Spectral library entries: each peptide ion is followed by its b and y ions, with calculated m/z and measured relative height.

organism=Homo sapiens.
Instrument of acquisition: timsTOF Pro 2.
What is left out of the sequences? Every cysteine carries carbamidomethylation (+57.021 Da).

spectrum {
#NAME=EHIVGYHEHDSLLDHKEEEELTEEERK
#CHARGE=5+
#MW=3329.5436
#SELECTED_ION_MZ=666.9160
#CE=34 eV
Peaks
561.2991 | 1000 [y4+]
791.3893 | 917 [y6+]
609.2703 | 852 [b10++]
479.2613 | 669 [b4+]
345.6745 | 658 [y5++]
774.8730 | 620 [y12++]
710.8256 | 562 [y11++]
303.2139 | 437 [y2+]
904.4734 | 430 [y7+]
690.3417 | 411 [y5+]
765.8704 | 403 [b13++]
1102.5065 | 376 [b9+]
1420.6438 | 369 [y11+]
267.1088 | 361 [b2+]
709.3284 | 350 [b12++]
432.2565 | 278 [y3+]
380.1928 | 221 [b3+]
}

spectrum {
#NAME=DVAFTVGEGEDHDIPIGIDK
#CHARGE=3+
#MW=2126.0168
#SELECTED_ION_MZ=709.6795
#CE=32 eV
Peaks
286.1397 | 1000 [b3+]
921.4494 | 948 [y17++]
747.8572 | 786 [y14++]
847.9152 | 741 [y16++]
642.3821 | 731 [y6+]
534.2559 | 669 [b5+]
654.8251 | 652 [y12++]
797.3914 | 583 [y15++]
375.2238 | 562 [y3+]
848.3967 | 514 [b16++]
433.2082 | 479 [b4+]
215.1026 | 469 [b2+]
262.1397 | 452 [y2+]
719.3464 | 431 [y13++]
273.1683 | 417 [y5++]
755.4662 | 359 [y7+]
956.9680 | 334 [y18++]
432.2453 | 328 [y4+]
1593.7755 | 314 [y15+]
633.3243 | 290 [b6+]
1122.5790 | 290 [y10+]
1007.5520 | 228 [y9+]
}

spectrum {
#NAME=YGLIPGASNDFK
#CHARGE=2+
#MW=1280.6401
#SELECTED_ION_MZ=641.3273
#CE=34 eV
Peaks
835.3945 | 1000 [y8+]
738.3417 | 969 [y7+]
221.0921 | 852 [b2+]
334.1761 | 821 [b3+]
1061.5626 | 685 [y10+]
294.1812 | 667 [y2+]
447.2602 | 642 [b4+]
610.2831 | 531 [y5+]
1118.5841 | 179 [y11+]
}

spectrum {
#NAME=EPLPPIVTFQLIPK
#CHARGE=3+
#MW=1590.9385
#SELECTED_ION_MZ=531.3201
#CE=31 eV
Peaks
357.2496 | 1000 [y3+]
470.3337 | 996 [y4+]
745.4607 | 954 [y6+]
626.8868 | 754 [y11++]
847.4924 | 629 [b8+]
647.3763 | 625 [b6+]
598.3923 | 597 [y5+]
846.5084 | 583 [y7+]
746.4447 | 500 [b7+]
473.2920 | 481 [y8++]
437.2395 | 468 [b4+]
534.2922 | 259 [b5+]
945.5768 | 250 [y8+]
}

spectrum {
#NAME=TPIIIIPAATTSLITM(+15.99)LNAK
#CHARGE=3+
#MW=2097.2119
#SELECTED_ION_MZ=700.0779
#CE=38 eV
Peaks
538.3599 | 1000 [b5+]
919.5281 | 574 [y8+]
693.3600 | 447 [y6+]
503.7837 | 443 [y9++]
651.4440 | 404 [b6+]
425.2758 | 390 [b4+]
312.1918 | 373 [b3+]
445.2769 | 299 [y4+]
748.4968 | 256 [b7+]
806.4440 | 249 [y7+]
1179.6984 | 239 [b12+]
1006.5601 | 227 [y9+]
592.3123 | 146 [y5+]
780.9369 | 146 [y15++]
1279.6926 | 129 [y12+]
819.5339 | 127 [b8+]
890.5710 | 24 [b9+]
}

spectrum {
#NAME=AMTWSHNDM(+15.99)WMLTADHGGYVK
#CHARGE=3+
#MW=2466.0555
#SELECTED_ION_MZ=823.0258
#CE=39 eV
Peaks
660.3464 | 1000 [y6+]
304.1326 | 901 [b3+]
947.4581 | 712 [y9+]
545.7077 | 679 [b9++]
846.4105 | 594 [y8+]
596.2950 | 533 [y11++]
638.7473 | 500 [b10++]
1198.5165 | 490 [y20++]
704.2676 | 448 [b11++]
1276.4874 | 448 [b10+]
714.3028 | 387 [b6+]
1060.5422 | 340 [y10+]
1090.4081 | 325 [b9+]
989.4327 | 250 [y17++]
}

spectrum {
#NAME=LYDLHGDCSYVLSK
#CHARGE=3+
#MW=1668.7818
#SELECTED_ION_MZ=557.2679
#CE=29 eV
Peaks
697.3245 | 1000 [y12++]
778.8561 | 708 [y13++]
347.2289 | 700 [y3+]
583.2690 | 657 [y10++]
392.1816 | 622 [b3+]
234.1448 | 548 [y2+]
446.2973 | 513 [y4+]
971.4503 | 457 [y8+]
696.3926 | 387 [y6+]
1323.5674 | 356 [b11+]
}